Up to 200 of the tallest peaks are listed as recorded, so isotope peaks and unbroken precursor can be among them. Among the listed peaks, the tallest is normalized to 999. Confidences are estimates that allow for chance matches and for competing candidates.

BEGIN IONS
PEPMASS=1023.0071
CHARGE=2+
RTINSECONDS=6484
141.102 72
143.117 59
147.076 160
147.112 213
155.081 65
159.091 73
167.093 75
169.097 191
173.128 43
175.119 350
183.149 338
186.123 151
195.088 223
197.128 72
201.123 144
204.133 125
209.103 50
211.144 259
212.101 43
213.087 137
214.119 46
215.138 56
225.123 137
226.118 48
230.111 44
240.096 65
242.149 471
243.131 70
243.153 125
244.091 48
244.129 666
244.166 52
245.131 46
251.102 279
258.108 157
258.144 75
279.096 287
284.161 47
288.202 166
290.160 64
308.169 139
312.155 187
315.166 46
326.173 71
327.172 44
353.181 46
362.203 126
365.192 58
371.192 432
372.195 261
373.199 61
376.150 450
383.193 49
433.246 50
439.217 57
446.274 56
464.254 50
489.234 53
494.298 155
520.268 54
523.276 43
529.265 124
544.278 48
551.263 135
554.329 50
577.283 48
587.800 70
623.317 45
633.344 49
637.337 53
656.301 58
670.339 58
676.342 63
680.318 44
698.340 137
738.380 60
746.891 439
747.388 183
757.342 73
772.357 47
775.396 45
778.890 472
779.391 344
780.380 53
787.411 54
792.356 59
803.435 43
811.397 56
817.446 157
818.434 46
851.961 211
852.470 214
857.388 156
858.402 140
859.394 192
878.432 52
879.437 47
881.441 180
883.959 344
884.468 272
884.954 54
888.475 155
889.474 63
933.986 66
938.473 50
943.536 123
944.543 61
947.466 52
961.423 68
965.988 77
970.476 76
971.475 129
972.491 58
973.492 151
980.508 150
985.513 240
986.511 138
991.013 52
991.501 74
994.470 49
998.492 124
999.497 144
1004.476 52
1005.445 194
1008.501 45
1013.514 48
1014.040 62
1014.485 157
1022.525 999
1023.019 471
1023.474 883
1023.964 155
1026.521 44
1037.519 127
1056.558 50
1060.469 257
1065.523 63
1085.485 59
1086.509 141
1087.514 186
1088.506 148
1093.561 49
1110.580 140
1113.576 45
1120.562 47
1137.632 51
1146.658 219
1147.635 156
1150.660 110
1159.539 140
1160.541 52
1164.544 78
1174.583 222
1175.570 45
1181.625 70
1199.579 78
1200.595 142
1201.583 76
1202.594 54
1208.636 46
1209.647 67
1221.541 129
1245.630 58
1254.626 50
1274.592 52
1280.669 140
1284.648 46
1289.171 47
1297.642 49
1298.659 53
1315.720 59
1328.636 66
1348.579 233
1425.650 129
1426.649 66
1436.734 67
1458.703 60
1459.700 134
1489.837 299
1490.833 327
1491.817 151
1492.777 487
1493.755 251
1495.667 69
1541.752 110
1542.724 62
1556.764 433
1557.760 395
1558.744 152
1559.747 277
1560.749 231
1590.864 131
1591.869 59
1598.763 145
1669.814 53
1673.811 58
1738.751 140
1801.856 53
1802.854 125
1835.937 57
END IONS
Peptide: DYPLPDVAH[Carbamidomethyl]VTM[Oxidation]LSASQK
Probability correct: 75%
Other possibilities: another sequence or form, probability 25%
Explained peaks:
  147.112 y1
  362.203 y3
  433.246 y4
  520.268 y5
  780.380 y7
  881.441 y8
  980.508 y9
  1174.583 y10
  587.800 y10++
  1245.630 y11
  623.317 y11++
  1459.700 y13
  1556.764 y14
  778.890 y14++
  883.959 y16++
  279.096 b2
  376.150 b3
  489.234 b4
  258.144 y2-NH3
  817.446 y8-CH4SO
  1181.625 y11-CH4SO
  1492.777 y14-CH4SO
  746.891 y14-CH4SO++
  851.961 y16-CH4SO++
  251.102 a2
  1014.485 precursor-NH3++
  312.155 PDV internal
  326.173 LPD internal
  365.192 VAH[Carbamidomethyl] internal
  383.193 PDVA internal
  676.342 PDVAH[Carbamidomethyl]V internal
  747.388 y14-CH4SO++ iso1
  779.391 y14++ iso1
  884.468 y16++ iso1
  1557.760 y14 iso1

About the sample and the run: The sample was obtained from Mus musculus. Peptides were produced with trypsin as the protease. Instrument = Q Exactive Plus; fragmentation = HCD.